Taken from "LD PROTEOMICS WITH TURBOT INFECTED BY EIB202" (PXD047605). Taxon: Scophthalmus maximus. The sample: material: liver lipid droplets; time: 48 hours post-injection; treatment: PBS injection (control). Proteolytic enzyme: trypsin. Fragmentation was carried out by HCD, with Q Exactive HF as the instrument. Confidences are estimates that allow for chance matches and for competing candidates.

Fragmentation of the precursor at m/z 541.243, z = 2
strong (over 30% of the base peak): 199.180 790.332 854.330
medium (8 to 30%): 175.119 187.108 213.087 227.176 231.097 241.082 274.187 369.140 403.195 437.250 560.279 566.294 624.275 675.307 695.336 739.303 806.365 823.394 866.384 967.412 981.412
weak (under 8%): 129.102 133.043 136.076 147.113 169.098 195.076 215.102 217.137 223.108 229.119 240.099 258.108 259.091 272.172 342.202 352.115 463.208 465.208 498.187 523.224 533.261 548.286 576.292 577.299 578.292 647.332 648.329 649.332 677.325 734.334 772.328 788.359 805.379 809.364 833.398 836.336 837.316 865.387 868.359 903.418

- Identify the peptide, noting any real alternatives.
    EEQEEYVR	99%

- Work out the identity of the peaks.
  175.119  y1+
274.187  y2+
437.250  y3+
566.294  y4+
695.336  y5+
823.394  y6+
259.091  b2+
548.286  y4-H2O+
677.325  y5-H2O+
805.379  y6-H2O+
806.365  y6-NH3+
403.195  y6-H2O++
241.082  b2-H2O+
369.140  b3-H2O+
498.187  b4-H2O+
231.097  a2+
136.076  immonium Y
Likely also present: LIDDTNM(ox)SR, charge 2, m/z 540.75; its peaks: b2+ 227.176, b3+ 342.202, y5+ 624.275, y6+ 739.303, y7+ 854.330, y8+ 967.412